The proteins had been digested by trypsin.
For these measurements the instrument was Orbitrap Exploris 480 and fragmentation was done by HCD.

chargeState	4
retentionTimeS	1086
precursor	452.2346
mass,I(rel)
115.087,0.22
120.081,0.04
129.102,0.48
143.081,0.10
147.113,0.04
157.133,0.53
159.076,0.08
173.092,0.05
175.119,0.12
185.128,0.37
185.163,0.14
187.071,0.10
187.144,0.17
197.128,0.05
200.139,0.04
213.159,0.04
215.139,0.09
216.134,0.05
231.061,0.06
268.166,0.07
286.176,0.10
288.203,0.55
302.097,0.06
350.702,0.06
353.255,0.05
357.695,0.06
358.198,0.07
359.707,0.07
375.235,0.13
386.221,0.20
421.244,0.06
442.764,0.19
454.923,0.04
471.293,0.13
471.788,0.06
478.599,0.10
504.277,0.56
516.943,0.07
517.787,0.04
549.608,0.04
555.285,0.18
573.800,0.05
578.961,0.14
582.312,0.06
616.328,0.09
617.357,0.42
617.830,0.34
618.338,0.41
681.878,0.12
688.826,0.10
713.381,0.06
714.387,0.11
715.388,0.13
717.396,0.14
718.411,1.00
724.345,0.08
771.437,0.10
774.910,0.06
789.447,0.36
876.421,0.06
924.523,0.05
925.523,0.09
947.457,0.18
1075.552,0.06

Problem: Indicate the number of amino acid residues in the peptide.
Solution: Residue count: 16.

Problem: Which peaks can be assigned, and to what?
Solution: y1 +R (175.12) | y2 +L (288.20) | y8^2 (517.79) | y9^2 +E (582.31) | y10^2 +A (617.83) | y11^2 +K (681.88) | y11^3 (454.92) | y12^2 +A (717.40) | y12^3 (478.60) | y13^2 +D (774.91) | y13^3 (516.94) | y14^3 +D (555.29) | y15^3 +A (578.96) | b2 +AA (143.08) | y9-17^2 (573.80) | a2 (115.09) | int(ADD) (302.10)

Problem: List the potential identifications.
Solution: AADDAKAENVRVYDLR
Confidence: 99%
Also possible: none in contention

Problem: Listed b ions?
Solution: b2.

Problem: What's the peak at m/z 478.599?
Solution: Ion: y12^3. m/z: 478.599. Corresponds to the last 12 residues (AKAENVRVYDLR), charge 3+.

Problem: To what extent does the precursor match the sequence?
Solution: Theory gives m/z 452.2340; the error is then +1.4 ppm.

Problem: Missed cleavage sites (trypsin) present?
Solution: Cleavage did not occur after K6 and R11; the total is 2.